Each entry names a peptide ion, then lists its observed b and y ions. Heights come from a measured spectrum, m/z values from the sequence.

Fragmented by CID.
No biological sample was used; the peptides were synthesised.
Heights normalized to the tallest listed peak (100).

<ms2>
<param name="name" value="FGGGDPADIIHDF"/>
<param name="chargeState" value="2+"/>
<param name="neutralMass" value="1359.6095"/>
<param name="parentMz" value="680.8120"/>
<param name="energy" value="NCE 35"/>
<masses>205.10 262.12 281.11 319.14 418.17 434.17 464.23 521.75 531.22 540.76 550.26 578.77 598.27 602.26 607.28 644.34 717.28 759.37 830.37 927.46 943.45 1042.48 1080.51 1099.51 1156.53 1195.54 1213.55</masses>
<heights>2 2 4 2 16 51 21 3 18 6 4 9 23 9 27 18 9 11 17 100 13 8 5 3 5 2 3</heights>
<ann>"b2" "b3" "y2" "b4" "y3" "b5" "y8²⁺" "y9²⁺" "b6" "b11²⁺" "y10²⁺" "y11²⁺" "b12²⁺" "b7" "y12²⁺" "y5" "b8" "y6" "b9" "y8" "b10" "y9" "b11" "y10" "y11" "b12" "y12"</ann>
</ms2>

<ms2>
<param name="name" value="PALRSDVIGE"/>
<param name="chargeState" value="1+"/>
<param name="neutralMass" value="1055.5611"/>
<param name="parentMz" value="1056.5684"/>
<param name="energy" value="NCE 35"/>
<masses>438.28 525.31 640.34 739.41 775.39 852.49 888.48 909.52 959.52</masses>
<heights>10 5 100 24 4 13 8 25 4</heights>
<ann>"b4" "b5" "b6" "b7" "y7" "b8" "y8" "b9" "y9"</ann>
</ms2>

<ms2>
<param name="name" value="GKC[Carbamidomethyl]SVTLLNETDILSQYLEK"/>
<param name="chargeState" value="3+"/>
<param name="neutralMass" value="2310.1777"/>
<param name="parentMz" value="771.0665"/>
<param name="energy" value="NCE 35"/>
<masses>276.16 340.68 346.15 384.20 389.24 430.24 433.19 440.74 487.26 497.28 532.25 551.78 552.30 602.31 605.32 633.30 659.82 669.84 680.36 716.36 726.86 746.39 783.41 816.42 839.95 859.47 880.48 890.47 961.98 973.51 983.52 993.56 1018.52 1063.54 1083.04 1102.56 1108.59 1127.59 1203.60 1209.64 1318.63 1338.68 1431.71 1452.72</masses>
<heights>16 1 3 1 17 5 3 3 2 5 12 3 52 7 9 12 28 16 34 34 11 25 8 16 5 28 100 11 19 8 4 25 31 5 42 6 20 2 4 13 4 2 2 4</heights>
<ann>"y2" "y5²⁺" "b3" "y6²⁺" "y3" "b8²⁺" "b4" "y7²⁺" "b9²⁺" "y8²⁺" "b5" "b10²⁺" "y4" "b11²⁺" "y10²⁺" "b6" "b12²⁺" "y11²⁺" "y5" "b13²⁺" "y12²⁺" "b7" "y13²⁺" "b15²⁺" "y14²⁺" "b8" "y7" "y15²⁺" "b17²⁺" "b9" "y17²⁺" "y8" "b18²⁺" "y18²⁺" "b19²⁺" "b10" "y9" "y19²⁺" "b11" "y10" "b12" "y11" "b13" "y12"</ann>
</ms2>

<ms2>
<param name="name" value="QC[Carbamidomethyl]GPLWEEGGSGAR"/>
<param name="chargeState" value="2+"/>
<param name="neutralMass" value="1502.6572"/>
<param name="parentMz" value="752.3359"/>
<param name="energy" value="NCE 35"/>
<masses>289.10 303.18 346.12 390.21 443.17 447.23 504.25 556.25 579.78 608.29 633.30 688.31 742.33 762.34 871.38 948.42 1000.42 1061.50 1158.55 1201.49 1215.58 1329.55</masses>
<heights>5 4 2 5 1 7 35 3 14 12 41 8 5 100 3 68 3 3 9 1 22 1</heights>
<ann>"b2" "y3" "b3" "y4" "b4" "y5" "y6" "b5" "y11²⁺" "y12²⁺" "y7" "y13²⁺" "b6" "y8" "b7" "y9" "b8" "y10" "y11" "b11" "y12" "b13"</ann>
</ms2>

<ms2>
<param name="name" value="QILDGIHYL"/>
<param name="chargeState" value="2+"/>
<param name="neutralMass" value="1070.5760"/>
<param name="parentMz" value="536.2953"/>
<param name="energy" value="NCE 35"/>
<masses>242.15 295.17 415.72 432.22 470.75 527.28 545.31 602.33 717.36 830.44</masses>
<heights>2 2 9 12 4 100 1 14 11 8</heights>
<ann>"b2" "y2" "y7²⁺" "y3" "b8²⁺" "b5" "y4" "y5" "y6" "y7"</ann>
</ms2>

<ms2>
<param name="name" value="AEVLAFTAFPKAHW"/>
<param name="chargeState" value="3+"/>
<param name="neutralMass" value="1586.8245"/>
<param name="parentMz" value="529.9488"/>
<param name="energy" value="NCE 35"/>
<masses>201.09 300.16 393.21 413.19 428.73 479.25 484.28 552.78 588.33 638.34 644.85 692.37 694.38 785.41 803.43</masses>
<heights>9 6 6 3 2 2 3 9 31 1 26 2 100 1 1</heights>
<ann>"b2" "b3" "y6²⁺" "y3" "y7²⁺" "y8²⁺" "b5" "y9²⁺" "b11²⁺" "y5" "y11²⁺" "b13²⁺" "y12²⁺" "y6" "b8"</ann>
</ms2>

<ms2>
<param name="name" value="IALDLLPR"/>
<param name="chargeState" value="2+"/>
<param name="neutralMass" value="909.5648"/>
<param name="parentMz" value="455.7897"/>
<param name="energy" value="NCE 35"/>
<masses>175.12 185.13 272.17 298.21 363.73 385.26 399.25 413.24 498.34 526.32 613.37 639.41 726.45 736.46 797.49</masses>
<heights>7 32 26 9 22 37 4 23 31 17 46 15 100 2 13</heights>
<ann>"y1" "b2" "y2" "b3" "y6²⁺" "y3" "y7²⁺" "b4" "y4" "b5" "y5" "b6" "y6" "b7" "y7"</ann>
</ms2>

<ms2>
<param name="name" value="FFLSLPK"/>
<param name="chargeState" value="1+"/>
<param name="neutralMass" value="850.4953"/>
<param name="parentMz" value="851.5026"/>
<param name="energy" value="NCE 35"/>
<masses>244.17 295.14 357.25 408.23 444.28 495.26 557.37 608.34 704.43</masses>
<heights>35 54 23 46 46 100 35 88 4</heights>
<ann>"y2" "b2" "y3" "b3" "y4" "b4" "y5" "b5" "y6"</ann>
</ms2>

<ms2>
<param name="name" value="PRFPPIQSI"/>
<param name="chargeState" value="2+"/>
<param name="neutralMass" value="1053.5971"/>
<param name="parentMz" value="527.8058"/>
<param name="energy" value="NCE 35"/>
<masses>219.13 249.64 254.16 298.17 347.19 354.71 401.23 418.74 460.28 462.26 498.28 557.33 595.34 654.38 708.42 801.45 836.48 923.51</masses>
<heights>44 1 23 12 15 10 19 100 1 82 13 10 2 19 76 21 91 8</heights>
<ann>"y2" "b4²⁺" "b2" "b5²⁺" "y3" "b6²⁺" "b3" "b7²⁺" "y4" "b8²⁺" "b4" "y5" "b5" "y6" "b6" "y7" "b7" "b8"</ann>
</ms2>

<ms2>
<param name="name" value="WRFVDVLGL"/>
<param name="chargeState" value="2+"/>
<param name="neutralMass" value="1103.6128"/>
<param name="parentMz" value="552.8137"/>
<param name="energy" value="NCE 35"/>
<masses>189.12 302.21 343.19 401.28 402.21 458.76 459.77 487.27 516.30 589.32 704.35 762.44 803.42 916.50 918.54 973.53</masses>
<heights>32 19 5 6 3 22 1 50 12 14 8 7 41 100 2 21</heights>
<ann>"y2" "y3" "b2" "y4" "b6²⁺" "b7²⁺" "y8²⁺" "b8²⁺" "y5" "b4" "b5" "y7" "b6" "b7" "y8" "b8"</ann>
</ms2>

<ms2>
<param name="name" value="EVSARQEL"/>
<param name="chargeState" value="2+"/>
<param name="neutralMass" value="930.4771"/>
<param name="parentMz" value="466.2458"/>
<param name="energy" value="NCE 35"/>
<masses>229.12 261.14 352.19 389.20 400.70 545.30 616.34 703.37</masses>
<heights>25 17 100 17 17 42 25 100</heights>
<ann>"b2" "y2" "y6²⁺" "y3" "b7²⁺" "y4" "y5" "y6"</ann>
</ms2>